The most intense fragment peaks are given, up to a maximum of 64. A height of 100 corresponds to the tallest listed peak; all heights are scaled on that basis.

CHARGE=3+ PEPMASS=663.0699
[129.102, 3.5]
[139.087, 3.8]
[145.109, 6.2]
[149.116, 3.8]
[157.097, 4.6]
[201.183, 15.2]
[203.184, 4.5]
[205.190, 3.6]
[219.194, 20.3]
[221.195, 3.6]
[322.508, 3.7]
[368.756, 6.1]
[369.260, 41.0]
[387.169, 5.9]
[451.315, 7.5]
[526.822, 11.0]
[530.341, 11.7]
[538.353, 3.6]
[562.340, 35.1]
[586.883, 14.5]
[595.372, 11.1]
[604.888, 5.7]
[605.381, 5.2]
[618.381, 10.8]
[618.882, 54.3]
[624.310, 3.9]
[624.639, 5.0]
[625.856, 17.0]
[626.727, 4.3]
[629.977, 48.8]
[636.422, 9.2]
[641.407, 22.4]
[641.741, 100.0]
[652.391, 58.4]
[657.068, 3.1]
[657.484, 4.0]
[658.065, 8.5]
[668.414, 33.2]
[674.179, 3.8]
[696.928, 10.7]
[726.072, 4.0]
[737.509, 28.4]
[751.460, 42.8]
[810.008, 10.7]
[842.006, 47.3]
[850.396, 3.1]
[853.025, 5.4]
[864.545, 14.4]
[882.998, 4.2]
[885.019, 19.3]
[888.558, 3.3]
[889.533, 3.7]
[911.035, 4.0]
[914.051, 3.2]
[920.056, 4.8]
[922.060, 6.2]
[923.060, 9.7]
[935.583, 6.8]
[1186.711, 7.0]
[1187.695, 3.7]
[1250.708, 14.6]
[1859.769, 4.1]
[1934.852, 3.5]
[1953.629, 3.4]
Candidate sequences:
* [iTRAQ8plex]-K[iTRAQ8plex]PM[Oxidation]AAIVGGSK[iTRAQ8plex] (prob. 90%)
* [iTRAQ8plex]-K[iTRAQ8plex]P[Oxidation]MAAIVGGSK[iTRAQ8plex] (prob. 10%)
Positional isomers that this scan does not fully resolve.
PTMs: an iTRAQ 8-plex tag on the N-terminus, an iTRAQ 8-plex tag on K1, oxidation on M3 and an iTRAQ 8-plex tag on K11
Theoretical neutral mass: 1986.2064 Da
Error: -9.3 ppm
Observed mass: 1986.188 Da
Order taken from the database: P2-A4
Identified fragments, assuming the first: internal-VG-CO at 129.102; internal-VG at 157.097; b1^2 at 369.260; internal-PM[Oxidation]AA at 387.169; y1 at 451.315; b4^2 at 526.822; y2 at 538.353; b5^2 at 562.340; y3 at 595.372; b6^2 at 618.882; y10^2 at 625.856; precursor-CH4SO^3 at 641.741; y4 at 652.391; precursor-H2O^3 at 657.068; b7^2 at 668.414; b8^2 at 696.928; b1 at 737.509; y5 at 751.460; y6 at 864.545; y7 at 935.583; y10-CH4SO at 1186.711; y10-CH4SO iso1 at 1187.695; y10 at 1250.708

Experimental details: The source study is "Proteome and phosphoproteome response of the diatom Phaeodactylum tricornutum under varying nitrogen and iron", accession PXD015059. The sample was taken from Phaeodactylum tricornutum. Sample details: material: cells; fraction: fraction 1. MS instrument: LTQ Orbitrap Velos.